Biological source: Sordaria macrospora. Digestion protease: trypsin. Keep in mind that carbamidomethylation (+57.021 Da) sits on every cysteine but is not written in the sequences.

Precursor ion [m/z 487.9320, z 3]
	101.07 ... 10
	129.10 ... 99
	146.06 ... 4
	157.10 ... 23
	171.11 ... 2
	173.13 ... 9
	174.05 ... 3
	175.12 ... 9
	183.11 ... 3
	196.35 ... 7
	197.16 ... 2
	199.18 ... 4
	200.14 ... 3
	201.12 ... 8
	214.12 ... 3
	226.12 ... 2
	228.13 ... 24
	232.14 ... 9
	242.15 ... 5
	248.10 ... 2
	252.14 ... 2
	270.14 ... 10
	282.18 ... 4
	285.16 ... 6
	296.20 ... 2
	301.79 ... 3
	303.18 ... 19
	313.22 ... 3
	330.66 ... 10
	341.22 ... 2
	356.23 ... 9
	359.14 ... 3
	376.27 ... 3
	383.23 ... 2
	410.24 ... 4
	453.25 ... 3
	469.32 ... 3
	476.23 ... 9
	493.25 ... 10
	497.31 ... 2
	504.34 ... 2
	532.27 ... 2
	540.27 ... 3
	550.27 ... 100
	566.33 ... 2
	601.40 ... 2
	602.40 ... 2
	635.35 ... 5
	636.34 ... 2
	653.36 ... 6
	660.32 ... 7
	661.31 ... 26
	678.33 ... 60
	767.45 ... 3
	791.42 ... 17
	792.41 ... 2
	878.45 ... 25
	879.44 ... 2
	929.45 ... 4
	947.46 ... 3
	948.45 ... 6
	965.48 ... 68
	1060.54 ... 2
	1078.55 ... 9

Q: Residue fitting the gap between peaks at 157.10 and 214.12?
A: Delta = 57.02; match: glycine (G) (residue mass 57.02).

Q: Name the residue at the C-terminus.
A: Arginine (R)

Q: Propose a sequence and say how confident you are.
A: GVGGLLSSLQGW(+3.99)AGR
Reliability: 0.90
Lower-ranked matches: none in contention

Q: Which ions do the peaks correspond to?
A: y5 (550.27), a2 (129.10), y9 (965.48), y6 (678.33), y6-NH3 (661.31), y8 (878.45), int(GGL) (228.13), b2 (157.10), y3 (303.18), y7 (791.42), y4 (493.25), imm. Q (101.07), y4-NH3 (476.23), y1 (175.12), int(LS-CO) (173.13), y2 (232.14), y10 (1078.55), int(LS) (201.12), y9-NH3 (948.45), y13++ (653.36), int(LQ) (242.15), a6 (469.32), y9-H2O (947.46), b3 (214.12), int(LS-H2O) (183.11), int(GGLL) (341.22), b7-H2O (566.33), int(GW(+3.99)) (248.10), int(GL) (171.11), b6 (497.31)

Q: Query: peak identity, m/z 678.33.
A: The m/z 678.33 peak is y6, meaning the last 6 residues (QGWAGR), charge 1+.

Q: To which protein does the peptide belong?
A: PCI domain-containing protein (SMACR_01611, A0A8S8ZZ57), residues 190 to 204.